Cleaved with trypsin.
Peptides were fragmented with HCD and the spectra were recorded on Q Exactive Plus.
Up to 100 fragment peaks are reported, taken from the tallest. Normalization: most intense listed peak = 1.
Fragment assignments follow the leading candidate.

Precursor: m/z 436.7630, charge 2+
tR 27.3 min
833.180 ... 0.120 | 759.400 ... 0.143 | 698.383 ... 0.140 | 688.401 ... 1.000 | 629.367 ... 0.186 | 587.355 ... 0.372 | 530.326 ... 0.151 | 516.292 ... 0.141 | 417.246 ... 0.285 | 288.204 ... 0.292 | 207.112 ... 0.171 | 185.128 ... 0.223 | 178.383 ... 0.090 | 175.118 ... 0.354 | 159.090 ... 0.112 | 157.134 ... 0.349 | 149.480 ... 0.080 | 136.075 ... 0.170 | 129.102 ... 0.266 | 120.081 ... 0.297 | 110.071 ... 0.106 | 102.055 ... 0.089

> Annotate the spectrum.
ion	m/z
y1 +R	175.12
y2 +L	288.20
y3 +E	417.25
y4 +L	530.33
y6 +AS	688.40
b2 +LA	185.13
a2	157.13
Imm-E	102.06

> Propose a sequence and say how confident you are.
LAASLELR
Certainty: high